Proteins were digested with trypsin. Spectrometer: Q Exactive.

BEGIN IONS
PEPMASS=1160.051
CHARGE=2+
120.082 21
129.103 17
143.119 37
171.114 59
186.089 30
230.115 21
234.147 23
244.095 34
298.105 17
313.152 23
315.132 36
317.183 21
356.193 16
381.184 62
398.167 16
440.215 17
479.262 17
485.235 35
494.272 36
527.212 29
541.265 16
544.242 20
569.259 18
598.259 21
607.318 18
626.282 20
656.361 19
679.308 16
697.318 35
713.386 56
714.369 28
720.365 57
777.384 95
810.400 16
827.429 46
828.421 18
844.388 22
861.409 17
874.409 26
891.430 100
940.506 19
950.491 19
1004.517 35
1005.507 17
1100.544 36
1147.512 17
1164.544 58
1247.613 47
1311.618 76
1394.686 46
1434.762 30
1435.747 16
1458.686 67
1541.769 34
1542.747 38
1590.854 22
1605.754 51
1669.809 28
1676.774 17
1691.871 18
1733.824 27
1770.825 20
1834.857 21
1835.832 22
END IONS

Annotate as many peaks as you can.
mz,ion
234.15,y2
381.18,y3
494.27,y4
720.37,y6
777.38,y7
891.43,y8
1004.52,y9
1164.54,y10
1311.62,y11
1458.69,y12
1605.75,y13
1676.77,y14
1733.82,y15
1834.86,y16
171.11,b2
356.19,b4
485.24,b5
861.41,b9
129.10,y1-H2O
317.18,y3-CH4SO
656.36,y6-CH4SO
713.39,y7-CH4SO
827.43,y8-CH4SO
874.41,y8-NH3
1100.54,y10-CH4SO
1147.51,y10-NH3
1247.61,y11-CH4SO
1394.69,y12-CH4SO
1669.81,y15-CH4SO
569.26,b6-NH3
626.28,b7-NH3
697.32,b8-NH3
844.39,b9-NH3
143.12,a2
186.09,internal AN
230.12,internal TGA
244.10,internal NE
315.13,internal ANE
398.17,internal NGPE
120.08,imm(F)

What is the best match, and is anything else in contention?
AVANETGAFFFC[+57.0215]INGPEIM[+15.9949]SK
ID confidence: 0.99

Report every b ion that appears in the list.
b2, b4, b5 and b9.

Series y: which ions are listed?
y2, y3, y4, y6, y7, y8, y9, y10, y11, y12, y13, y14, y15 and y16.

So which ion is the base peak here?
m/z 891.430 is y8: the last 8 residues (NGPEIMSK), charge 1+.